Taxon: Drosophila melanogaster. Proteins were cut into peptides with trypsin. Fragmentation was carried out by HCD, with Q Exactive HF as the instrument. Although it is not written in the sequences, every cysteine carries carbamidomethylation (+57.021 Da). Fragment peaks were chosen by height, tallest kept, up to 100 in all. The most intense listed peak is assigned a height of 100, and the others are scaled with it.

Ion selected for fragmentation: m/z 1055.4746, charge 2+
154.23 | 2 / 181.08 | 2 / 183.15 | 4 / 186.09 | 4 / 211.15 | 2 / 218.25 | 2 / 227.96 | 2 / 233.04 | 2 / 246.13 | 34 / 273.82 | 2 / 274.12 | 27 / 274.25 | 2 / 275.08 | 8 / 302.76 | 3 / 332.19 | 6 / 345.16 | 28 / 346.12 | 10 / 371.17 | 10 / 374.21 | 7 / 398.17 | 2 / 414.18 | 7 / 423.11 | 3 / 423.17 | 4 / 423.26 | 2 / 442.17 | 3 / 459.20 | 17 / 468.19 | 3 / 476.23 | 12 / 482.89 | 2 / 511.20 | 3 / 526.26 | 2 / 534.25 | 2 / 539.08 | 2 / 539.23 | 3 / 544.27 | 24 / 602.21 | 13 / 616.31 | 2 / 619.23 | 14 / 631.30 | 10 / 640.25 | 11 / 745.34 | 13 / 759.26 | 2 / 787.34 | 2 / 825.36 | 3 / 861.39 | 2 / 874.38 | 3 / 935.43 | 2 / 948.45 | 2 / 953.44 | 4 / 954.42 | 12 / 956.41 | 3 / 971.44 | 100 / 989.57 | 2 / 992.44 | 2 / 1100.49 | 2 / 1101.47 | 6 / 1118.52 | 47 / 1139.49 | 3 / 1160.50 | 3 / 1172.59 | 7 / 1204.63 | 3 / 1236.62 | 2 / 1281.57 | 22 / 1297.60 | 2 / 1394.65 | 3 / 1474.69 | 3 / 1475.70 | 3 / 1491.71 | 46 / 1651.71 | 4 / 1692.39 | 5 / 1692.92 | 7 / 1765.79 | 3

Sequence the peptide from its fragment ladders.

From precursor m/z 1055.4746 and charge 2+, the neutral mass comes to 2108.935 Da.

y ions, from the C-terminus, starting at water plus a proton (19.018):
y 332.19: +313.17 = residues not identified by this step
y 544.27: +212.08 = possibly D + P
y 631.30: +87.03 = S
y 745.34: +114.04 = N
y 874.38: +129.04 = E
y 971.44: +97.06 = P
y 1118.52: +147.08 = F
y 1281.57: +163.05 = Y
y 1394.65: +113.08 = L/I
y 1491.71: +97.06 = P
y 1765.79: +274.08 = possibly C(+57.02) + N
From the last y ion to the intact peptide (MH+): 344.15 = residues not identified by this step

Beginning at a proton (1.007), read the b ions from the N-terminus:
b2 274.12: +273.11 = possibly C(+57.02) + L/I, or S + W
b3 345.16: +71.04 = A
b4 459.20: +114.04 = N
b5 619.23: +160.03 = C(+57.02)
b 992.44: +373.21 = residues not identified by this step
b 1139.49: +147.05 = F

Partial sequence: [gap 273.11]ANCPLYFPENS[gap 212.08][gap 313.17]. I and L are not distinguished.

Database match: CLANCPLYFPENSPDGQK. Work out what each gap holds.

Gap 273.11 -> C(cam)L (273.115)
Gap 212.08 -> PD (212.080)
Gap 313.17 -> GQK (313.175)
Peptide mass: 2108.930 Da (calculated).

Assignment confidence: near certain
Peaks accounted for:
332.19 → y3
544.27 → y5
631.30 → y6
745.34 → y7
874.38 → y8
971.44 → y9
1118.52 → y10
1281.57 → y11
1394.65 → y12
1491.71 → y13
1651.71 → y14
1765.79 → y15
274.12 → b2
345.16 → b3
459.20 → b4
619.23 → b5
992.44 → b8
1139.49 → b9
526.26 → y5-H2O
953.44 → y9-H2O
954.42 → y9-NH3
1100.49 → y10-H2O
1101.47 → y10-NH3
1474.69 → y13-NH3
442.17 → b4-NH3
602.21 → b5-NH3
246.13 → a2
183.15 → internal PL-CO
186.09 → internal AN
211.15 → internal PL
275.08 → internal NC
346.12 → internal ANC
371.17 → internal CPL
374.21 → internal PLY
398.17 → internal PDGQ
640.25 → internal PENSPD
1475.70 → y13-NH3 iso1